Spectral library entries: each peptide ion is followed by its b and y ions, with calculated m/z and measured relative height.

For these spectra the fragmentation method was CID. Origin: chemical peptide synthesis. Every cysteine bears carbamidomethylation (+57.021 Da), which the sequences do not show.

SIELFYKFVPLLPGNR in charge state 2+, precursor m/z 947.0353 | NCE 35
330.166	10	b3
443.236	310	y4
556.320	70	y5
570.848	60	y10++
669.404	20	y6
766.457	999	y7
846.977	20	y14++
865.525	300	y8
881.477	150	b7
903.519	10	y15++
1012.594	340	y9
1028.545	140	b8
1127.614	509	b9
1224.666	10	b10
1337.750	40	b11
1450.834	190	b12

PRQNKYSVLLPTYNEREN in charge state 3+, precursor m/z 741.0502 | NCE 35
254.161	10	b2
394.214	20	b6++
418.204	20	y3
437.730	20	b7++
463.204	10	y7++
487.264	80	b8++
496.263	30	b4
511.731	180	y8++
543.806	180	b9++
547.247	30	y4
568.273	70	y9++
600.348	699	b10++
624.358	50	b5
648.875	50	b11++
661.290	50	y5
699.399	30	b12++
717.865	10	y12++
780.930	40	b13++
787.421	40	b6
824.353	70	y6
837.952	20	b14++
874.453	10	b7
902.473	30	b15++
925.401	50	y7
973.521	30	b8
980.524	20	b16++
1022.454	999	y8
1045.045	30	b17++
1086.605	40	b9
1135.538	90	y9
1199.690	130	b10
1248.622	30	y10

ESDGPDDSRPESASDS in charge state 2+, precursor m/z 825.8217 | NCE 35
308.109	80	y3
332.109	10	b3
379.146	30	y4
424.691	20	y8++
466.178	110	y5
528.715	10	b10++
583.234	180	y11++
601.210	30	b6
631.760	180	y12++
636.752	50	b12++
660.271	230	y13++
672.271	190	b13++
692.273	919	y7
716.237	410	b7
717.784	290	y14++
761.300	200	y15++
773.300	999	b15++
803.269	280	b8
848.374	250	y8
935.406	440	y9
959.370	470	b9
1050.433	250	y10
1056.423	40	b10
1165.460	50	y11
1185.465	130	b11
1262.513	140	y12
1272.497	110	b12
1319.535	100	y13
1343.535	110	b13
1430.567	20	b14
1434.562	20	y14

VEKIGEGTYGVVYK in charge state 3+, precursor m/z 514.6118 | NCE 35
147.113	20	y1
205.126	20	y3++
229.118	190	b2
254.660	20	y4++
283.171	10	y5++
310.176	60	y2
328.684	50	b6++
357.213	50	b3
364.703	160	y6++
407.719	80	b8++
409.245	110	y3
415.226	70	y7++
443.737	50	y8++
470.297	100	b4
489.251	90	b9++
508.258	30	y9++
508.313	969	y4
527.319	70	b5
536.769	40	y10++
565.334	519	y5
567.295	40	b11++
593.311	110	y11++
616.830	30	b12++
656.361	110	b6
657.359	999	y12++
698.361	50	b13++
713.383	370	b7
721.880	709	y13++
728.398	360	y6
814.430	100	b8
829.445	40	y7
886.467	30	y8

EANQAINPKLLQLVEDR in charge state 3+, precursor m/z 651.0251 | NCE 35
290.146	40	y2
316.174	10	y5++
380.203	20	y6++
419.188	120	y3
436.745	40	y7++
443.188	20	b4
514.226	30	b5
518.257	270	y4
540.296	30	b10++
557.335	10	y9++
596.838	30	b11++
605.861	20	y10++
627.310	190	b6
631.341	180	y5
660.867	10	b12++
662.883	999	y11++
717.409	20	b13++
719.425	160	y12++
741.353	20	b7
754.943	290	y13++
759.400	200	y6
766.943	10	b14++
818.973	70	y14++
831.465	20	b15++
838.405	10	b8
872.484	50	y7
875.994	80	y15++
911.513	40	y16++
985.568	20	y8
1079.584	10	b10

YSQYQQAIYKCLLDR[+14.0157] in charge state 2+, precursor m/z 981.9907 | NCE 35
304.162	50	y2
379.161	70	b3
417.246	60	y3
491.263	50	y7++
530.330	100	y4
542.225	120	b4
547.805	30	y8++
583.324	50	y9++
647.353	20	y10++
670.283	110	b5
690.360	430	y5
711.382	120	y11++
717.330	50	b11++
773.872	10	b12++
792.914	370	y12++
798.342	120	b6
818.455	490	y6
830.414	30	b13++
856.943	260	y13++
869.379	170	b7
900.459	210	y14++
1094.603	789	y8
1145.526	50	b9
1165.640	999	y9
1273.621	20	b10
1293.698	619	y10
1421.757	330	y11
1433.652	40	b11
1546.736	30	b12
1584.820	70	y12
1659.820	40	b13
1774.847	390	b14

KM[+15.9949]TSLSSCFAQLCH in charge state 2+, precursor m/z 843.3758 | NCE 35
276.138	111	b2
316.107	222	y2
429.191	333	y3
464.217	55	b4
468.197	166	y7++
511.713	111	y8++
529.736	111	b9++
557.250	278	y4
565.254	55	b10++
577.301	222	b5
611.771	111	y10++
628.287	500	y5
629.284	222	b11++
655.287	166	y11++
664.333	278	b6
685.826	222	b12++
705.811	278	y12++
751.365	389	b7
765.841	500	b13++
775.356	444	y6
779.328	500	y13++
911.396	111	b8
935.386	333	y7
1022.418	611	y8
1058.464	278	b9
1109.450	999	y9
1129.502	389	b10
1222.534	333	y10
1257.560	389	b11
1309.566	222	y11
1370.644	611	b12
1410.614	389	y12
1530.675	888	b13
1557.649	111	y13

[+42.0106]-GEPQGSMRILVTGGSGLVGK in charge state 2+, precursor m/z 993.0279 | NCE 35
303.203	40	y3
326.135	20	b3
416.287	20	y4
437.753	10	y10++
454.193	10	b4
473.308	40	y5
511.215	20	b5
556.282	30	b10++
560.340	50	y6
598.247	30	b6
605.816	60	b11++
617.362	40	y7
628.888	20	y13++
656.340	50	b12++
674.383	90	y8
684.851	20	b13++
694.408	20	y14++
713.361	70	b14++
729.287	20	b7
737.924	30	y15++
756.877	20	b15++
766.435	90	y16++
775.431	210	y9
785.388	30	b16++
830.464	30	y17++
841.930	30	b17++
874.499	130	y10
878.991	999	y18++
885.388	140	b8
891.464	10	b18++
919.975	80	b19++
943.512	50	y19++
998.472	40	b9
1100.667	40	y12
1111.556	240	b10
1210.625	529	b11
1256.769	30	y13
1311.673	130	b12
1368.694	50	b13
1387.809	30	y14
1425.715	60	b14
1474.841	20	y15
1512.748	50	b15
1531.862	40	y16
1569.769	100	b16
1659.921	10	y17
1682.853	150	b17
1781.921	180	b18
1838.943	40	b19

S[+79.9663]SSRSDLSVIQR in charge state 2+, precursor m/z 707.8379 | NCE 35
255.038	20	b2
303.178	90	y2
342.070	10	b3
358.227	10	y6++
407.161	30	b7++
416.262	250	y3
450.677	20	b8++
459.256	30	y8++
498.171	100	b4
500.211	20	b9++
515.330	170	y4
537.307	999	y9++
556.753	20	b10++
580.823	50	y10++
585.203	90	b5
602.362	949	y5
620.782	390	b11++
624.339	50	y11++
700.230	70	b6
715.446	999	y6
813.314	160	b7
830.473	120	y7
900.346	70	b8
917.505	150	y8
999.414	70	b9
1112.498	110	b10
1240.557	100	b11